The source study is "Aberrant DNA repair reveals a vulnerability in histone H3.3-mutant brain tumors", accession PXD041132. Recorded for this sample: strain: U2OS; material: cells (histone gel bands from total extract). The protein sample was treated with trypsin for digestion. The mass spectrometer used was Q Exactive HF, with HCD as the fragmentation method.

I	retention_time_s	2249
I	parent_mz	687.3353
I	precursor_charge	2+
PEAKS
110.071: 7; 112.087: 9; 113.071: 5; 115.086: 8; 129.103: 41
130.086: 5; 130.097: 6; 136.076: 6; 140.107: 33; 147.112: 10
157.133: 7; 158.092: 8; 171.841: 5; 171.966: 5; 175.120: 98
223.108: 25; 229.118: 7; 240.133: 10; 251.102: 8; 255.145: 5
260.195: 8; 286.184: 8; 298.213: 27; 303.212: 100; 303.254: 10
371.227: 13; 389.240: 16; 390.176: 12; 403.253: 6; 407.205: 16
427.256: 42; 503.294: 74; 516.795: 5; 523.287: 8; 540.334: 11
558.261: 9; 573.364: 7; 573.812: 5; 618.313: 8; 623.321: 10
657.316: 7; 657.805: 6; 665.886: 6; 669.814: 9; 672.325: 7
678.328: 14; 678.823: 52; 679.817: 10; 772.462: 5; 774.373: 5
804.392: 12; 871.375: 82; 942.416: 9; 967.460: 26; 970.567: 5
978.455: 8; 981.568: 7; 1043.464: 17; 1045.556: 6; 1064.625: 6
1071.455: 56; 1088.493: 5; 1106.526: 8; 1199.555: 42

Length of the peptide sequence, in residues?
Number of residues: 10.

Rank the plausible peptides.
SYRYWDAEKR 99%

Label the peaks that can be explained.
y2 303.212; y1 175.120; b6 871.375; y4 503.294; b8 1071.455; precursor-NH3(2+) 678.823; b9 1199.555; y7 967.460; a2 223.108; a8 1043.464; b3 407.205; precursor-H2O(2+) 678.328; y6 804.392; b3-NH3 390.176; imm R-NH3 112.087; b7 942.416; y8-NH3 1106.526; y5 618.313; b2 251.102; y2-NH3 286.184; y1-NH3 158.092; imm Y 136.076